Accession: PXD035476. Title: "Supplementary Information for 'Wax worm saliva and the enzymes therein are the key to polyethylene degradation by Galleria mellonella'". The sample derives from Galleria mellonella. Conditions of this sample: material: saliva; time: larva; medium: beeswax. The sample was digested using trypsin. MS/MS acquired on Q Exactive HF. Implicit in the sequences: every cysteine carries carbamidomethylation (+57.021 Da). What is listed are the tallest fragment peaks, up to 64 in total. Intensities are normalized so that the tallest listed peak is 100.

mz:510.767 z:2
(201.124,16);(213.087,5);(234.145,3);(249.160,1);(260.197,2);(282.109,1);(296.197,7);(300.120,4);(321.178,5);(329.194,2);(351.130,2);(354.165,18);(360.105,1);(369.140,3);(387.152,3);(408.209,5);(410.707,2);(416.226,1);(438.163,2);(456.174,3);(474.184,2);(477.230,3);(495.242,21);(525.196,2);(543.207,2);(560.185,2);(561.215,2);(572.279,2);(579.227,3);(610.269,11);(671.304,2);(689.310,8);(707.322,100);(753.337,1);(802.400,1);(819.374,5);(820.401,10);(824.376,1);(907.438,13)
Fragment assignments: 707.322 y(7)+, 495.242 y(5)+, 354.165 y(7)++, 201.124 b(2)+, 907.438 y(9)+, 610.269 y(6)+, 820.401 y(8)+, 689.310 y(7)-H2O+, 296.197 b(3)-H2O+, 321.178 y(3)+, 408.209 y(4)+, 213.087 PD internal, 300.120 PDS internal, 387.152 PDSS internal, 234.145 y(2)+, 477.230 y(5)-H2O+, 474.184 PDSSS internal, 561.215 PDSSSS internal, 410.707 y(8)++, 282.109 PDS-H2O internal, 802.400 y(8)-H2O+
ID: ISIPDSSSSK (confidence 99%)
Elemental formula: C42H73N11O18
Matched intensity: 87%
Protein: Beta-1,3-glucan-binding protein-like (LOC113520075, A0ABM3N5X0)
Protein positions: 44-53
Protein's organism: Galleria mellonella
Stretches of unproven order: S9-K10